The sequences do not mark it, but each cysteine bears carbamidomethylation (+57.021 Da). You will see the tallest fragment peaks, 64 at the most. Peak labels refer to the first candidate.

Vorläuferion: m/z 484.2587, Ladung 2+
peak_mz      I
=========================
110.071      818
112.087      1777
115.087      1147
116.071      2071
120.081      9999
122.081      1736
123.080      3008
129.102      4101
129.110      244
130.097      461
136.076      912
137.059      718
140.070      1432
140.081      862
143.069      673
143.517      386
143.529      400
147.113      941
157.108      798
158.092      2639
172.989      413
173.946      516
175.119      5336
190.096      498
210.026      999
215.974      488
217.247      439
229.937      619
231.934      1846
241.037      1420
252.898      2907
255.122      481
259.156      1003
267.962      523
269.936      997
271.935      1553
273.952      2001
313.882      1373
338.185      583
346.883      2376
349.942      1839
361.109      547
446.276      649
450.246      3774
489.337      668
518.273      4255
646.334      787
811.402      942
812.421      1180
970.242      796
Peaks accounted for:
| m/z | ion |
|---|---|
| 112.09 | Imm-R-17 |
| 120.08 | Imm-F |
| 157.11 | y1-18 |
| 158.09 | y1-17 |
| 175.12 | y1 |
| 450.25 | y3 |
| 518.27 | b4 |
| 646.33 | b5 |
| 811.40 | y6 |
Rank 1: RFVDQFR (confidence 90%)
Precursor mass error: -0.7 ppm
Order taken from the database: F2-D4

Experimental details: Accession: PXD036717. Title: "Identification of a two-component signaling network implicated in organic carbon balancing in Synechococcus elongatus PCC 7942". Organism: Synechococcus elongatus PCC 7942 = FACHB-805. The sample: strain: PCC 7942; material: cells; genotype: sucrose export strain (CscB-SPS); extract: streptavidin-enriched biotinylated proteins; comparison: ManS-APEX2 bait versus parent strain without fusion. The peptides result from digestion with trypsin. MS instrument: Q Exactive. Fragments with a clear isotope pattern were recalculated as singly charged ions.